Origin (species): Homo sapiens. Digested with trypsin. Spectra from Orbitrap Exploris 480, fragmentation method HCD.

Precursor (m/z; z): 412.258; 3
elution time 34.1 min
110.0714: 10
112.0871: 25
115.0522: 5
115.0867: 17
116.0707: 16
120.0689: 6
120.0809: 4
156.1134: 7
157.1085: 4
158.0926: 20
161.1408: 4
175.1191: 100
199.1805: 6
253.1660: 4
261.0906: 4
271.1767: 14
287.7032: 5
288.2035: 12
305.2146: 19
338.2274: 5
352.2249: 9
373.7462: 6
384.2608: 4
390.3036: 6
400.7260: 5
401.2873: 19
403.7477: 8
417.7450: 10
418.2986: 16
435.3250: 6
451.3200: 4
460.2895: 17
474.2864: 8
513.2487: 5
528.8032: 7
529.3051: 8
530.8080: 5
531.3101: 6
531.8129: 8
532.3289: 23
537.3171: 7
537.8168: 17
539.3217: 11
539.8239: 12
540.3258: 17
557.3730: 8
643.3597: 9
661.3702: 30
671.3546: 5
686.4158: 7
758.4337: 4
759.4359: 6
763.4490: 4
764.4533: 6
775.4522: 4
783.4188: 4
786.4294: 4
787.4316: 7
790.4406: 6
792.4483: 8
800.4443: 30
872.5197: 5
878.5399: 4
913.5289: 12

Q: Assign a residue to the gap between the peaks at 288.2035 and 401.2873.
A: The spacing of 113.0838 matches leucine or isoleucine (L/I), whose residue mass is 113.0841.

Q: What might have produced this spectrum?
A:
1) [+304.2071]-LREMLIR, probability 99%

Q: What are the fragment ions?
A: y1 = 175.12 | y6-NH3 = 800.44 | y5 = 661.37 | R-NH3 immonium = 112.09 | y4 = 532.33 | y1-NH3 = 158.09 | y3 = 401.29 | tag ion = 305.21 | b1 = 418.30 | y2-NH3 = 271.18 | y2 = 288.20 | b4 2+ = 417.75 | y5-H2O = 643.36 | b3 2+ = 352.22 | b2-NH3 = 557.37 | b5 2+ = 474.29 | b3-NH3 = 686.42 | a1 = 390.30 | y6-NH3 2+ = 400.73 | b2 2+ = 287.70 | y1-H2O = 157.11 | internal-EM = 261.09 | y3-NH3 = 384.26

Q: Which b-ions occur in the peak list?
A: b1, b2, b3, b4 and b5.

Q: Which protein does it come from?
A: Septin-6 (SEPTIN6, Q14141), residues 274 to 280; it is shared, with other genes numbering 2.

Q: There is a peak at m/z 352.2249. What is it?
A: m/z 352.2249, ion b3 2+, the first 3 residues (LRE), charge 2+.

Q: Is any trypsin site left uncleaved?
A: Cleavage was missed after R2, for a total of 1.